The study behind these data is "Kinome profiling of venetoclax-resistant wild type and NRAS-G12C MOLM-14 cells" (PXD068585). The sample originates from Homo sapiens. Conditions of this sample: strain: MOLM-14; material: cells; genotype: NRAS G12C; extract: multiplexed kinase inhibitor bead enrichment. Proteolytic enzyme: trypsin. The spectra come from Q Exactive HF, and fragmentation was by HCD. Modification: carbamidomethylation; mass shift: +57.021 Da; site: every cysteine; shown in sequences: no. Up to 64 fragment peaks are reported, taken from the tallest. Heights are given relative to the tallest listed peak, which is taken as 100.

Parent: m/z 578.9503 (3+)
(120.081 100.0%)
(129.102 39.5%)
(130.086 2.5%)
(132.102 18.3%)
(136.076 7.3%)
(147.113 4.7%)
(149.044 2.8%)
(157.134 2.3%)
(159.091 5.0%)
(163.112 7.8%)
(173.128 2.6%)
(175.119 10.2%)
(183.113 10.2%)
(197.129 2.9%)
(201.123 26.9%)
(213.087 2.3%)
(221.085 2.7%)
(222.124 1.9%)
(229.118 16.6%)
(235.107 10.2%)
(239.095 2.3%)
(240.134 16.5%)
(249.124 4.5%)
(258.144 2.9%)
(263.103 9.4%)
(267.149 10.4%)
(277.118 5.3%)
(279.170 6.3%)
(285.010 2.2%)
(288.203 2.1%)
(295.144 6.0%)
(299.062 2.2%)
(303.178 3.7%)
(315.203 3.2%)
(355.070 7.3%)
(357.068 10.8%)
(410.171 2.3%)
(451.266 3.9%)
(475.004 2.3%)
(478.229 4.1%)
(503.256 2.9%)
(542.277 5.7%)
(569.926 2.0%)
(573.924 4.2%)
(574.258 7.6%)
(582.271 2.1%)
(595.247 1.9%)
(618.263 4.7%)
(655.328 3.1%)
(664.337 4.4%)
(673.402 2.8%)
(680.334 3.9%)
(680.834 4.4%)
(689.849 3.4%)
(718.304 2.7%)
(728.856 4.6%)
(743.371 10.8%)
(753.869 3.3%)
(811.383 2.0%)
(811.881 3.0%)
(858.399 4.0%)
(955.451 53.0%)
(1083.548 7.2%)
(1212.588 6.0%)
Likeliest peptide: LDFFEKPDYEYLR, probability 0.99
Backbone bonds with an ion: 11 of 12
Protein match: Casein kinase I isoform gamma-1 (CSNK1G1, Q9HCP0)
Order not shown by the fragments: Y9-E10
Labelled peaks: 120.081 -> Imm-F, 136.076 -> Imm-Y, 175.119 -> y1, 201.123 -> a2, 213.087 -> int PD, 229.118 -> b2, 235.107 -> int DF-CO, 240.134 -> int EK-H2O, 249.124 -> int FE-CO, 258.144 -> int EK, 263.103 -> int DF, 267.149 -> int FF-CO, 277.118 -> int FE, 288.203 -> y2, 295.144 -> int FF, 410.171 -> int DFF, 451.266 -> y3, 478.229 -> y7 2+, 542.277 -> y8 2+, 680.334 -> y10 2+, 680.834 -> y10 2+ isotope, 743.371 -> y5, 753.869 -> y11 2+, 811.383 -> y12 2+, 811.881 -> y12 2+ isotope, 858.399 -> y6, 955.451 -> y7, 1083.548 -> y8, 1212.588 -> y9